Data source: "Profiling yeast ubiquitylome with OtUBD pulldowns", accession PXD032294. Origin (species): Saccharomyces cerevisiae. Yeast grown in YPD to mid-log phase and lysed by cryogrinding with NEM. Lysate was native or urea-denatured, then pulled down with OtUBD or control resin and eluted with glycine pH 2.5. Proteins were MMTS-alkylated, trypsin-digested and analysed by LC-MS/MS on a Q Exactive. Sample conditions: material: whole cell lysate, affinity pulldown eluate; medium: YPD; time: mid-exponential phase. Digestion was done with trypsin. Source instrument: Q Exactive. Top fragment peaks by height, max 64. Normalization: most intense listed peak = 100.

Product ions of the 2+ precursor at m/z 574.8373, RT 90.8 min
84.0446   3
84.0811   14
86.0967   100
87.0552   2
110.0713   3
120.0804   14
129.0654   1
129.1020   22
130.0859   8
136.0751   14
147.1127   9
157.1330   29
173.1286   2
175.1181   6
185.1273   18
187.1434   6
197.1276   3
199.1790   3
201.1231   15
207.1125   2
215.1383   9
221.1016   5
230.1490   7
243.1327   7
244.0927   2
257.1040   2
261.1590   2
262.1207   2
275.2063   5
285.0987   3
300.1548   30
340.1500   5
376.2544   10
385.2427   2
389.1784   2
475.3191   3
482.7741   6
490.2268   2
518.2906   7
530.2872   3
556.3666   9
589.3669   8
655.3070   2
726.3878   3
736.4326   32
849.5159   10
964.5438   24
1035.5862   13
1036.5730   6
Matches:
#1 LADIFNVTKK - 0.99
Molecular formula: C53H89N13O15
Theoretical neutral mass: 1147.6601 Da
Intensity explained: 79%
Cleavages seen: 9 of 9
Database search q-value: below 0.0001
From protein: Phosphatidate cytidylyltransferase (CDS1, P38221)
Location: 442-451
Protein's organism: Saccharomyces cerevisiae
Order not fixed by the main ion series: none
Assigned peaks: 147.1127: y1+; 275.2063: y2+; 376.2544: y3+; 475.3191: y4+; 589.3669: y5+; 736.4326: y6+; 849.5159: y7+; 964.5438: y8+; 482.7741: y8++; 1035.5862: y9+; 518.2906: y9++; 185.1273: b2+; 300.1548: b3+; 129.1020: y1-H2O+; 130.0859: y1-NH3+; 157.1330: a2+; 173.1286: int(VT-CO); 201.1231: int(VT); 230.1490: int(TK); 261.1590: int(IF); 490.2268: int(DIFN); 84.0811: Imm-K-NH3; 86.0967: Imm-L/I; 87.0552: Imm-N; 120.0804: Imm-F